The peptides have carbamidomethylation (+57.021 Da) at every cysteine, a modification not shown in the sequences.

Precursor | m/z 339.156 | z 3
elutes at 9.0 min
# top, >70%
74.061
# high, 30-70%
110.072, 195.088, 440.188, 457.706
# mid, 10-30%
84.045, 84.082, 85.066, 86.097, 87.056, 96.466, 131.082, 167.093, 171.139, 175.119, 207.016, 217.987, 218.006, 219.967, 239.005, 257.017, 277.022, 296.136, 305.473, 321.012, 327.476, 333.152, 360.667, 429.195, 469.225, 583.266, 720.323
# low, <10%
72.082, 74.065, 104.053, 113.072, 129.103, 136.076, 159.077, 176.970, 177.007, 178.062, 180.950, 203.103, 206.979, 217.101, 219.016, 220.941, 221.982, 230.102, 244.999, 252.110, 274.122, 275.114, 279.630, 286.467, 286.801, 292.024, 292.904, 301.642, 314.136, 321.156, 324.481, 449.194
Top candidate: TGHHNMYR (almost certain)
Formula: C42H62N16O12S
Intensity explained: 55%
Bonds covered: 6 of 7
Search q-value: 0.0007
Order not fixed by the main ion series: M6-Y7
Peak assignments:
74.061,a(1)
87.056,immonium N
104.053,immonium M
110.072,immonium H
131.082,a(2)
136.076,immonium Y
159.077,b(2)
167.093,internal GH-CO
175.119,y(1)
195.088,internal GH
217.101,b(4)++
252.110,internal HN
274.122,b(5)++
286.467,y(6)+++
286.801,y(6)+++ M+1
296.136,b(3)
305.473,y(7)+++
321.156,y(2)-NH3
333.152,prec-H2O+++
360.667,y(5)++
429.195,y(6)++
449.194,y(7)-NH3++
457.706,y(7)++
469.225,y(3)
583.266,y(4)
720.323,y(5)

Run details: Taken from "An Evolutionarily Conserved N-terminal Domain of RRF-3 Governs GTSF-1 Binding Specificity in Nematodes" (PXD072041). Species listed for the study: Caenorhabditis briggsae and Pristionchus pacificus. Sample conditions: material: whole animals (gravid adults); genotype: wild type; treatment: IgG control (rabbit IgG); time: adult; extract: immunoprecipitation. Proteins were digested with trypsin. MS2 spectra: HCD, acquired on Q Exactive Plus.